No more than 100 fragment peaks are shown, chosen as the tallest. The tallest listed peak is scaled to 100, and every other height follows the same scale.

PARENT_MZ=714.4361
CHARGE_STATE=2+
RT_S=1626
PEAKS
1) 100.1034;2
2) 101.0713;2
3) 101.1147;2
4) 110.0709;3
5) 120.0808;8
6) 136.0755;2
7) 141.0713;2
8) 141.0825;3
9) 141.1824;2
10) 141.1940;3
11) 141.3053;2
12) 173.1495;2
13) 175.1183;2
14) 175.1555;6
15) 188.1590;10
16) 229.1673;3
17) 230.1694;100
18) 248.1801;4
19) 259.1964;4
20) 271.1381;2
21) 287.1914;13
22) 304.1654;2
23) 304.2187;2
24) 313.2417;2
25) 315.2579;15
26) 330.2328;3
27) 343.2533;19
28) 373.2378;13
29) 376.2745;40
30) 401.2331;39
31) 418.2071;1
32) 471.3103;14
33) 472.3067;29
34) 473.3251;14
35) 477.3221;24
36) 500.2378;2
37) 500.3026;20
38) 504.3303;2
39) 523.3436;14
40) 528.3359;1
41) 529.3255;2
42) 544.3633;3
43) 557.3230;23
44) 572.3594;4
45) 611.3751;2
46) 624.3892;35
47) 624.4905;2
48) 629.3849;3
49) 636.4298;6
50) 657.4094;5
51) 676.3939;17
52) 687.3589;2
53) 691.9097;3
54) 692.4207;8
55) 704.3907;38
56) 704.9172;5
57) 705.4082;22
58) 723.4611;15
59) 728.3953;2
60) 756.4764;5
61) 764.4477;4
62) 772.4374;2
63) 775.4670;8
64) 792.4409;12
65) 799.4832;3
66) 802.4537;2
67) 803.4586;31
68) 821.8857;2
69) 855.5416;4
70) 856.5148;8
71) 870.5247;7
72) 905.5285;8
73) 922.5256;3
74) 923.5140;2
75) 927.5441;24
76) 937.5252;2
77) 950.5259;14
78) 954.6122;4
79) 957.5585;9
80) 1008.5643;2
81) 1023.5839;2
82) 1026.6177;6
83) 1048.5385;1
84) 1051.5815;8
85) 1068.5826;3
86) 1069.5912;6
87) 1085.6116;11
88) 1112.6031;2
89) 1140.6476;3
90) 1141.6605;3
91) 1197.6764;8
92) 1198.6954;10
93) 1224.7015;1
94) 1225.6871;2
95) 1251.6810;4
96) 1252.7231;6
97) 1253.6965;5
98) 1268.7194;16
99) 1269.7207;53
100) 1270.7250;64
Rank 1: [TMT6plex]-IQTGYIFK[TMT6plex] 99%
PTMs: a TMT 6/10/11-plex tag on the N-terminus and a TMT 6/10/11-plex tag on K8
Molecular formula: C63[13C]8H112N12[15N]2O16
Theoretical neutral mass: 1426.8590 Da
Explained intensity: 29%
Protein's organism: Gallus gallus
Peak annotations:
* 101.0713 = imm. Q
* 120.0808 = imm. F
* 136.0755 = imm. Y
* 230.1694 = whole tag
* 315.2579 = a1
* 343.2533 = b1
* 376.2745 = y1
* 471.3103 = b2
* 523.3436 = y2
* 544.3633 = a3
* 572.3594 = b3
* 611.3751 = b4-H2O
* 629.3849 = b4
* 636.4298 = y3
* 764.4477 = a5
* 792.4409 = b5
* 799.4832 = y4
* 856.5148 = y5
* 905.5285 = b6
* 957.5585 = y6
* 1068.5826 = y7-NH3
* 1085.6116 = y7

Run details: The sample analysed here came from Gallus gallus. Protein digestion was performed with trypsin. Spectra from Q Exactive Plus, fragmentation method HCD.